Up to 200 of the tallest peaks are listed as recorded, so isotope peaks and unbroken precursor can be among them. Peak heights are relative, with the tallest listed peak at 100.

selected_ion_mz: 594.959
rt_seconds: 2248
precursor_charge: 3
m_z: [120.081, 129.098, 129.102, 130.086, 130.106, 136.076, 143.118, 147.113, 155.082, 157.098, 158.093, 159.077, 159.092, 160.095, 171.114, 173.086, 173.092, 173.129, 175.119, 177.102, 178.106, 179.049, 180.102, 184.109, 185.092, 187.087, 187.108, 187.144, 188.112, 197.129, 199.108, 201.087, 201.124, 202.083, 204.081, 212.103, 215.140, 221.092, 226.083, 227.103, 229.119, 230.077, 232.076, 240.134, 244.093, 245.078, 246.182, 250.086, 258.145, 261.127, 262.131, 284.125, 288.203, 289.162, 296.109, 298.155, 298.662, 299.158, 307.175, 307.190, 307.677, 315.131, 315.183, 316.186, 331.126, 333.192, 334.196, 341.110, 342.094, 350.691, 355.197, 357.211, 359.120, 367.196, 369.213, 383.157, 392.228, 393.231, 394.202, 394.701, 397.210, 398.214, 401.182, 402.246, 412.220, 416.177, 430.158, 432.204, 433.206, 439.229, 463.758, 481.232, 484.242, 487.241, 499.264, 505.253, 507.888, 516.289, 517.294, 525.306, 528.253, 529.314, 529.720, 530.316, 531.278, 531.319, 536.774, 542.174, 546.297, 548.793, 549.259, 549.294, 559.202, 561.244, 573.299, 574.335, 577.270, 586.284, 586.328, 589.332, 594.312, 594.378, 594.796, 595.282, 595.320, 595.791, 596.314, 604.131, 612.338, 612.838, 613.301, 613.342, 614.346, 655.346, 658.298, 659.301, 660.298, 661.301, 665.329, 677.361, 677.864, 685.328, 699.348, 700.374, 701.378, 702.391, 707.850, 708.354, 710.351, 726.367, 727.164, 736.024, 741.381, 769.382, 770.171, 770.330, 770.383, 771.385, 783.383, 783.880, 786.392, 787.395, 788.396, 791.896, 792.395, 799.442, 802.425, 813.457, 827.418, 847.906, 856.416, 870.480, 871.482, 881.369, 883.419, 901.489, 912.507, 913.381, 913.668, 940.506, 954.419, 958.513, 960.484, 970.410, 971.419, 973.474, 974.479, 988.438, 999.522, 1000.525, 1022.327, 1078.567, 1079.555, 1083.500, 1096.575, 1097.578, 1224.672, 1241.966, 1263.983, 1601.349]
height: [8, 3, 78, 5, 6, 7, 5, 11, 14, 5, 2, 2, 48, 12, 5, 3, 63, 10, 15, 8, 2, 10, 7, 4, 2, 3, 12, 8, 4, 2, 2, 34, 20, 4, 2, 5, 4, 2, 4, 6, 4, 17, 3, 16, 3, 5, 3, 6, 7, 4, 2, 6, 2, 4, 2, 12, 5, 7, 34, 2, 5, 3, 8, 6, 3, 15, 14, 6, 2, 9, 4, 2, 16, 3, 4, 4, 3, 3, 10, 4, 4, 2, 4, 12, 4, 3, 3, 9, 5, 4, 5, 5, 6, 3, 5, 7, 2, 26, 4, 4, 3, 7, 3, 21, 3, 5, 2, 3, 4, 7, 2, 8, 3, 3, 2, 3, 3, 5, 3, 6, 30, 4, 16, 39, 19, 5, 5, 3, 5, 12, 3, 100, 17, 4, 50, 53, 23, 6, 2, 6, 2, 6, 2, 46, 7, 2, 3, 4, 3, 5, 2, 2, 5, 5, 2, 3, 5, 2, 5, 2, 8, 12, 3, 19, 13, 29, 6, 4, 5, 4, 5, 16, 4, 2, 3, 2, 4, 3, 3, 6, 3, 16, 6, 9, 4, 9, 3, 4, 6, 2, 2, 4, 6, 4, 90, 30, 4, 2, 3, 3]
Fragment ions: 175.119 is y(1); 289.162 is y(2); 402.246 is y(3); 516.289 is y(4); 613.342 is y(5); 307.175 is y(5)++; 700.374 is y(6); 350.691 is y(6)++; 813.457 is y(7); 870.480 is y(8); 999.522 is y(9); 1096.575 is y(10); 548.793 is y(10)++; 1224.672 is y(11); 612.838 is y(11)++; 677.361 is y(12)++; 791.896 is y(14)++; 856.416 is y(15)++; 201.087 is b(2); 315.131 is b(3); 430.158 is b(4); 559.202 is b(5); 970.410 is b(9); 1083.500 is b(10); 158.093 is y(1)-NH3; 499.264 is y(4)-NH3; 298.662 is y(5)-NH3++; 1078.567 is y(10)-H2O; 1079.555 is y(10)-NH3; 726.367 is y(13)-NH3++; 783.383 is y(14)-NH3++; 847.906 is y(15)-NH3++; 542.174 is b(5)-NH3; 173.092 is a(2); 143.118 is internal GL-CO; 157.098 is internal SP-CO; 171.114 is internal GL; 173.129 is internal LS-CO; 184.109 is internal PN-CO; 185.092 is internal SP; 199.108 is internal PE-CO; 201.124 is internal LS; 202.083 is internal ND-CO; 212.103 is internal PN; 226.083 is internal EN-H2O; 227.103 is internal PE; 230.077 is internal ND; 240.134 is internal EK-H2O; 244.093 is internal EN; 245.078 is internal DE; 258.145 is internal EK; 284.125 is internal PEG; 341.110 is internal END-H2O; 355.197 is internal EKP; 359.120 is internal END; 397.210 is internal PEGL; 412.220 is internal KPEG; 439.229 is internal PNLN; 484.242 is internal EKPE; 307.677 is y(5)++ isotope; 398.214 is internal PEGL isotope; 517.294 is y(4) isotope; 549.294 is y(10)++ isotope; 614.346 is y(5) isotope; 677.864 is y(12)++ isotope; 701.378 is y(6) isotope; 783.880 is y(14)-NH3++ isotope; 792.395 is y(14)++ isotope; 871.482 is y(8) isotope; 971.419 is b(9) isotope; 1000.525 is y(9) isotope; 1097.578 is y(10) isotope
Best candidate: AENDEKPEGLSPNLNR
Estimated confidence: 0.99
Modified residues: none; Formula: C73H119N23O29; Calculated mass: 1781.8544 Da; Bonds covered: 15 of 15; Protein match: Alpha-fetoprotein (AFP, P02771); Residues: 317-332; Protein's organism: Homo sapiens; Stretches of unproven order: none

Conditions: The material is from Homo sapiens. Sample conditions: clinical group: histologically normal; time: fetal; material: gut; extract: basic reversed-phase peptide fractionation; method: basic reversed-phase fractionation, LTQ Orbitrap Elite; fraction: 15. Precursor fragmentation: HCD.